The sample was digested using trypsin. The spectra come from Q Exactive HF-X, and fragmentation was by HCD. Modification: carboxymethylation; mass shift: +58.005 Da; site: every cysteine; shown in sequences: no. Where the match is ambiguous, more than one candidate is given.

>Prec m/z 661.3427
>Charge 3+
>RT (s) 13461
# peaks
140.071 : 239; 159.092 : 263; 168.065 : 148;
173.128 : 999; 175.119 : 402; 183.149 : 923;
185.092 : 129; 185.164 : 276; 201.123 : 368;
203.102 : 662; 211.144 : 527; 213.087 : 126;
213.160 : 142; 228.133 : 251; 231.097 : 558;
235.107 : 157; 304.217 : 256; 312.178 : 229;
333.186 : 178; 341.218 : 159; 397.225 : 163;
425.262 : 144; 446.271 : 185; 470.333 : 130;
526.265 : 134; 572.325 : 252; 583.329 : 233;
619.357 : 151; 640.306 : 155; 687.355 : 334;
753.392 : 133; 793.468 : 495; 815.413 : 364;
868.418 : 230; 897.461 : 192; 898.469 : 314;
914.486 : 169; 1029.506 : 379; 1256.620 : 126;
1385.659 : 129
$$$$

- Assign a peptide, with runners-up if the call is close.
  TVPLWENIDVQDFIHR
Certainty: 99%
Other possibilities: nothing close

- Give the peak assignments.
  159.092 → W immonium
173.128 → a2
175.119 → y1
201.123 → b2
312.178 → y2
397.225 → int(PLW)
425.262 → y3
526.265 → int(PLWE)
572.325 → y4
640.306 → int(PLWEN)
687.355 → y5
753.392 → int(PLWENI)
815.413 → y6
897.461 → y7-NH3
914.486 → y7
1029.506 → y8
1256.620 → y10
1385.659 → y11

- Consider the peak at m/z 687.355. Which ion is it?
  That peak, m/z 687.355, is y5: the last 5 residues (DFIHR), charge 1+.

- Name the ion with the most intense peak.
  The peak at m/z 173.128 comes from a2, that is, the first 2 residues (TV), charge 1+, minus CO.